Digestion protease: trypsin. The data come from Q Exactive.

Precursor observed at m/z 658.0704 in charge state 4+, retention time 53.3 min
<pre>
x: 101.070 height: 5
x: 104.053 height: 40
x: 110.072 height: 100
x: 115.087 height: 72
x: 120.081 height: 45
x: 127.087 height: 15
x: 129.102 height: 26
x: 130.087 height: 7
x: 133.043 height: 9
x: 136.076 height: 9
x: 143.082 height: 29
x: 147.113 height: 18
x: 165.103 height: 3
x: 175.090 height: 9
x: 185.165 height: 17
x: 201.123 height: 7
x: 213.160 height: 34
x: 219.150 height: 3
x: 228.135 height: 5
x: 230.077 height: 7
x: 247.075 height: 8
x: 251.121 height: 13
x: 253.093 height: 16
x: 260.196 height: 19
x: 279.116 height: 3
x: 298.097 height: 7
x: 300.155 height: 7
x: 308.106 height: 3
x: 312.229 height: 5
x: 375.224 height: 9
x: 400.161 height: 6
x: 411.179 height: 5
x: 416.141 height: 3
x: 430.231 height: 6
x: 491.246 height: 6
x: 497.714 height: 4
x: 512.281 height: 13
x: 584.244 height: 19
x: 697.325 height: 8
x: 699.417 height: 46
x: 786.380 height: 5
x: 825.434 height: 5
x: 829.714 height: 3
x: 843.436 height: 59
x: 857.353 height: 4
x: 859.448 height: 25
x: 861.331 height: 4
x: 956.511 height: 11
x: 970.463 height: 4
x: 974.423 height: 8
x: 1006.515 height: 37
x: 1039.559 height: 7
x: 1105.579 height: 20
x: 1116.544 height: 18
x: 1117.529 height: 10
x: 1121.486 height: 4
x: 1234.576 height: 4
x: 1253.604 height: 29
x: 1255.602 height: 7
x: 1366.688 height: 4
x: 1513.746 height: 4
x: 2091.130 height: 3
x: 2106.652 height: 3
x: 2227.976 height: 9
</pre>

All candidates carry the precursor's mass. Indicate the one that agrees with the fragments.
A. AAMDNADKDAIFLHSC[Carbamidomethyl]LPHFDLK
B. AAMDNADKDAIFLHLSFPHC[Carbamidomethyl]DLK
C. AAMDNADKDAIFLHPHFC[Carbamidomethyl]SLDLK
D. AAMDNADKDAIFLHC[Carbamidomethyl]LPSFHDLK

D, namely AAMDNADKDAIFLHC[Carbamidomethyl]LPSFHDLK. In terms of matched b and y ions, the counts are 8 for A, 8 for B, 8 for C and 11 for D.

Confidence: 99%
Peak identities:
m/z 147.113: y1
m/z 260.196: y2
m/z 375.224: y3
m/z 512.281: y4
m/z 843.436: y7
m/z 956.511: y8
m/z 1116.544: y9
m/z 1253.604: y10
m/z 1366.688: y11
m/z 1513.746: y12
m/z 143.082: b2
m/z 129.102: y1-H2O
m/z 130.087: y1-NH3
m/z 825.434: y7-H2O
m/z 115.087: a2
m/z 230.077: int. DN
m/z 247.075: int. MD
m/z 253.093: int. HD
m/z 298.097: int. HC[Carbamidomethyl]
m/z 300.155: int. DAI
m/z 400.161: int. FHD
m/z 411.179: int. LHC[Carbamidomethyl]
m/z 416.141: int. DNAD
m/z 584.244: int. PSFHD
m/z 697.325: int. PSFHDL
m/z 104.053: M immonium
m/z 110.072: H immonium
m/z 120.081: F immonium
m/z 133.043: C(cam) immonium